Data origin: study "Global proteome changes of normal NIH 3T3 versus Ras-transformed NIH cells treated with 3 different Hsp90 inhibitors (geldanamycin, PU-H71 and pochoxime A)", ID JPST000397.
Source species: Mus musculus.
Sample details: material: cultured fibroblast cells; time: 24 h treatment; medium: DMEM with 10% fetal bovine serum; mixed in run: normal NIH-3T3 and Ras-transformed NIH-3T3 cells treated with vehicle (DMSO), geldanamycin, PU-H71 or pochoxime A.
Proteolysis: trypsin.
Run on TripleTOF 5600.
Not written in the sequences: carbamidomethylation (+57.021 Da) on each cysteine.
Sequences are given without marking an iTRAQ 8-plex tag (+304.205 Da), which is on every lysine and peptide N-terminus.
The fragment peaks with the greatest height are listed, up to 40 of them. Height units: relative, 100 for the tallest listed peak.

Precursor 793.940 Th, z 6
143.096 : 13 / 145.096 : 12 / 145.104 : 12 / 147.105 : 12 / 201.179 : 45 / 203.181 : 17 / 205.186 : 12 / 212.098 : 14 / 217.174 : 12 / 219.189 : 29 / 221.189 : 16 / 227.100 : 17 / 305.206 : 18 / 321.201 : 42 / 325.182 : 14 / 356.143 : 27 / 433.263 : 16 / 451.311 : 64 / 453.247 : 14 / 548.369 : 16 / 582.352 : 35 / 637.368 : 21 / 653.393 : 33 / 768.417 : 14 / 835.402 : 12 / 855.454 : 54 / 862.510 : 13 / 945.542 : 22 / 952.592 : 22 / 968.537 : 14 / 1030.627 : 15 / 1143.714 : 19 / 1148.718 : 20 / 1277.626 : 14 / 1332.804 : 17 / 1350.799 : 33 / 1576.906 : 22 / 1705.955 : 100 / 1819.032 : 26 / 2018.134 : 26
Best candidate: QSKPVTTPEEIAQVATISANGDKDIGNIISDAMK 90%
Modifications: only the fixed ones
Monoisotopic mass: 4757.6196 Da
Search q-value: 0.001
Species: Mus musculus
Neutral mass: 4757.596 Da
Order taken from the database: S2-K3, P4-V5, P8-E9, V14-I28
Fragment assignments:
143.096 : 13 (?) / 145.096 : 12 (?) / 145.104 : 12 (?) / 147.105 : 12 (?) / 201.179 : 45 (?) / 203.181 : 17 (?) / 205.186 : 12 (?) / 212.098 : 14 (?) / 217.174 : 12 (?) / 219.189 : 29 (?) / 221.189 : 16 (?) / 227.100 : 17 (internal PE) / 305.206 : 18 (?) / 321.201 : 42 (?) / 325.182 : 14 (?) / 356.143 : 27 (internal PEE) / 433.263 : 16 (b1) / 451.311 : 64 (y1) / 453.247 : 14 (?) / 548.369 : 16 (?) / 582.352 : 35 (y2) / 637.368 : 21 (?) / 653.393 : 33 (y3) / 768.417 : 14 (y4) / 835.402 : 12 (?) / 855.454 : 54 (y5) / 862.510 : 13 (?) / 945.542 : 22 (b12(2+)) / 952.592 : 22 (b3) / 968.537 : 14 (y6) / 1030.627 : 15 (?) / 1143.714 : 19 (?) / 1148.718 : 20 (b5) / 1277.626 : 14 (?) / 1332.804 : 17 (b7-H2O) / 1350.799 : 33 (b7) / 1576.906 : 22 (b9) / 1705.955 : 100 (b10) / 1819.032 : 26 (b11) / 2018.134 : 26 (b13)